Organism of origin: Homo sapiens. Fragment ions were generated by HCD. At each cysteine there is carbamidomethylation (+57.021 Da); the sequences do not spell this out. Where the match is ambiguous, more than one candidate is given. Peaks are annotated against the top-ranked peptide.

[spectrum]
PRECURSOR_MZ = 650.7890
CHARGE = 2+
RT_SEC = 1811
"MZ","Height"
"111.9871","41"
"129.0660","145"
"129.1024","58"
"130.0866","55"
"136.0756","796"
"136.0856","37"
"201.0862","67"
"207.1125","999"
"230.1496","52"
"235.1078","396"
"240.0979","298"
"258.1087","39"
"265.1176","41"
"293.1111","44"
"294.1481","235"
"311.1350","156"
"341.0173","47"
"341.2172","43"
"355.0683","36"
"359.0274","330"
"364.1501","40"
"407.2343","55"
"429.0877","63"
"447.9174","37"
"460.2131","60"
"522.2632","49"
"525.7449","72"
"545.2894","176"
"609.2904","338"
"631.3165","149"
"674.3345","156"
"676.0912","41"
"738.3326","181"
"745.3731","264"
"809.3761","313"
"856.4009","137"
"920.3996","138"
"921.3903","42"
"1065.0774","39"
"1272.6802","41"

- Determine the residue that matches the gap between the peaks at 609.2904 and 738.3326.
  The interval measures 129.0422 and matches glutamate (E), residue mass 129.0426.

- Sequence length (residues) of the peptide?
  The peptide is 11 residues long.

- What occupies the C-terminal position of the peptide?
  Lysine (K)

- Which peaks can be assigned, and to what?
  m/z 294.1481: y2
m/z 407.2343: y3
m/z 522.2632: y4
m/z 609.2904: y5
m/z 738.3326: y6
m/z 809.3761: y7
m/z 235.1078: b2
m/z 364.1501: b3
m/z 129.1024: y1-18
m/z 130.0866: y1-17
m/z 230.1496: y2-64
m/z 545.2894: y5-64
m/z 674.3345: y6-64
m/z 745.3731: y7-64
m/z 920.3996: y8-17
m/z 460.2131: y8-18(2+)
m/z 207.1125: a2
m/z 201.0862: int AE
m/z 240.0979: int EQ-18
m/z 258.1087: int EQ
m/z 265.1176: int YE-28
m/z 293.1111: int YE
m/z 136.0756: imm Y

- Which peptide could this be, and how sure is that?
  AYEQAESDIM[Oxidation]K
ID confidence: secure
Lower-ranked matches: nothing close